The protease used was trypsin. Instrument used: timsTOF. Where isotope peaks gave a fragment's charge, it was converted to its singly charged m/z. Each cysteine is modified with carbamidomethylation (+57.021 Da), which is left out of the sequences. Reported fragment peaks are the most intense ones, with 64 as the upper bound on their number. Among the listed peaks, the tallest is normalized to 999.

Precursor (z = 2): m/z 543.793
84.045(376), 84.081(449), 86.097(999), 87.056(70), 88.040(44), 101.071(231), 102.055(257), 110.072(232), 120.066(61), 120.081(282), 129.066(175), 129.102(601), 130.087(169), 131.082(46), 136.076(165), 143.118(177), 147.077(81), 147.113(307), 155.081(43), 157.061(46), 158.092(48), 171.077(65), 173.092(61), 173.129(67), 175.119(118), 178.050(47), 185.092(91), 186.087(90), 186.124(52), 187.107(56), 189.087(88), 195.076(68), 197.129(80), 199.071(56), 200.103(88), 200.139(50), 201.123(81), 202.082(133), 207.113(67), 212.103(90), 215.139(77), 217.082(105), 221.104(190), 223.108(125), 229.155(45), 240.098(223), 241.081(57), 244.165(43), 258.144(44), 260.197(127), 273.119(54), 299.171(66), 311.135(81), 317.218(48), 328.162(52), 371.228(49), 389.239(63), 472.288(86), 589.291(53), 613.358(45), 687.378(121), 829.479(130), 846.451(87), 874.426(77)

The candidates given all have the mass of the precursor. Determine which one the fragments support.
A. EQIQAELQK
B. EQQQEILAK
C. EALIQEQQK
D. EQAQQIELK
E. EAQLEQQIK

The answer is EQAQQIELK, option D. Count of matched b and y ions: 2 for A, 2 for B, 1 for C, 4 for D and 2 for E.

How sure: 99%
Ion assignments:
immonium E-H2O 84.045
immonium K-NH3 84.081
immonium L/I 86.097
immonium Q 101.071
a(1) 102.055
y(1)-H2O 129.102
y(1)-NH3 130.087
y(1) 147.113
b(2)-H2O 240.098
b(2)-NH3 241.081
y(2) 260.197
b(3)-H2O 311.135
QAQ internal 328.162
y(3)-H2O 371.228
y(3) 389.239
y(5)-NH3 613.358
y(7) 829.479